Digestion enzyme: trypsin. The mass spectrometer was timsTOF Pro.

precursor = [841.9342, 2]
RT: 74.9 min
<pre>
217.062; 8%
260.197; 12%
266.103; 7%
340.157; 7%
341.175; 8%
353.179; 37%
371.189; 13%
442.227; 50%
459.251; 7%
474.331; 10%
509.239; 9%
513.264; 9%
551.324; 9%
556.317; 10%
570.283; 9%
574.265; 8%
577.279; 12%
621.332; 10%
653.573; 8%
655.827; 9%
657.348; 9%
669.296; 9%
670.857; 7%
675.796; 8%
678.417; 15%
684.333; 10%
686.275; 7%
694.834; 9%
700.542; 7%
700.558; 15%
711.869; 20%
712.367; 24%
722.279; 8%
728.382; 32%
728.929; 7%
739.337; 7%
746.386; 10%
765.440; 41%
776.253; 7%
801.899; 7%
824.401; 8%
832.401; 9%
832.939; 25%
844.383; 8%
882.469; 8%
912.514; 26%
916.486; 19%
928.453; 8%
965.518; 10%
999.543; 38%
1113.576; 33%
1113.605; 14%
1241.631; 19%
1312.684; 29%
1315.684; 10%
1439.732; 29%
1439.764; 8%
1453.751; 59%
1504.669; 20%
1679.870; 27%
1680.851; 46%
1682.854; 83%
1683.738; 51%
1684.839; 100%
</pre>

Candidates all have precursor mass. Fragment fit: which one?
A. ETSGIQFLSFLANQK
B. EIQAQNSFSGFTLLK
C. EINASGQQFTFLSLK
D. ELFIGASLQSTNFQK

It is B, EIQAQNSFSGFTLLK. Per candidate, the matched b and y ions number 0 for A, 14 for B, 2 for C and 1 for D.

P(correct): 99%
Labelled peaks:
260.197,y2
353.179,b3-H2O
371.189,b3
442.227,b4
474.331,y4
570.283,b5
621.332,y11++
678.417,y6
684.333,b6
711.869,y13-H2O++
712.367,y13-NH3++
765.440,y7
832.939,prec-H2O++
912.514,y8
999.543,y9
1113.605,y10
1241.631,y11
1312.684,y12